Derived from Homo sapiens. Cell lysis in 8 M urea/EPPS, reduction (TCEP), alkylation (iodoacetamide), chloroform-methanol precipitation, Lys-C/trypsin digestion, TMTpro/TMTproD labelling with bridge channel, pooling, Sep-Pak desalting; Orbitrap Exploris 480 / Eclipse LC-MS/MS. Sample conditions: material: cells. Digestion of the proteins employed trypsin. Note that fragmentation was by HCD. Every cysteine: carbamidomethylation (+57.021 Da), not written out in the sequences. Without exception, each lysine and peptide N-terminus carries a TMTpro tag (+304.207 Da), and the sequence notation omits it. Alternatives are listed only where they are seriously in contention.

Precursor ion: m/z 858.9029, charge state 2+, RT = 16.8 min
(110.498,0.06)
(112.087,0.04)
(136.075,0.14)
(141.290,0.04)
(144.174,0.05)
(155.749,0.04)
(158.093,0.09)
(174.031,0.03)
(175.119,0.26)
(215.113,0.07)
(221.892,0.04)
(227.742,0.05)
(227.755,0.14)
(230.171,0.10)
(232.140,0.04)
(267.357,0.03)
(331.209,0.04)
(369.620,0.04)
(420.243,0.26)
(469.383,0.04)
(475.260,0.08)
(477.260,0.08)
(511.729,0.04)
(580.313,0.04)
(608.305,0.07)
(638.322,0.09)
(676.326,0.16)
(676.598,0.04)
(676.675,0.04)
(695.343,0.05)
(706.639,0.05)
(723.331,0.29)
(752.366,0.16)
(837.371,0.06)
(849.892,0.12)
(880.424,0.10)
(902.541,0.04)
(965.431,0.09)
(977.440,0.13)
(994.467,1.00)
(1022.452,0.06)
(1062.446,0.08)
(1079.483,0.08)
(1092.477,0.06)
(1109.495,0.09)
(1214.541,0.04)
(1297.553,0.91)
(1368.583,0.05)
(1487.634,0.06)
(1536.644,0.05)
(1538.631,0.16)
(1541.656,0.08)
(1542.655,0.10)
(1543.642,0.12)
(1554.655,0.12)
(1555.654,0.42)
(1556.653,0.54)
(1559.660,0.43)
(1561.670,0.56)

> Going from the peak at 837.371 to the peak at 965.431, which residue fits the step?
A difference of 128.060 is observed; it matches glutamine (Q), residue mass 128.059.

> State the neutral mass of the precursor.
Evaluating 2 × (m/z − 1.00728) gives 1715.791 Da.

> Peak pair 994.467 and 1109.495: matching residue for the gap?
Between the peaks lies a gap of 115.028, matching aspartate (D), for which the residue mass is 115.027.

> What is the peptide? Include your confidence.
DGMDNQGGYGSVGR [very high]

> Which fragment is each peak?
112.087 immonium R-NH3
136.075 immonium Y
158.093 y1-NH3
175.119 y1
215.113 y2-NH3
232.140 y2
331.209 y3
420.243 b1
475.260 y5
477.260 b2
580.313 a3
608.305 b3
638.322 y6
695.343 y7
723.331 b4
752.366 y8
837.371 b5
849.892 prec-H2O²⁺
880.424 y9
965.431 b6
977.440 y10-NH3
994.467 y10
1022.452 b7
1062.446 b8-NH3
1079.483 b8
1092.477 y11-NH3
1109.495 y11
1297.553 y13
1368.583 b11-H2O

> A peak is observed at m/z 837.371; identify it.
Peak at m/z 837.371, assigned b5: the first 5 residues (DGMDN), charge 1+.

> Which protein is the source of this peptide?
Heterogeneous nuclear ribonucleoprotein H3 (HNRNPH3, P31942), residues 288 to 301.

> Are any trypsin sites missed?
None were missed.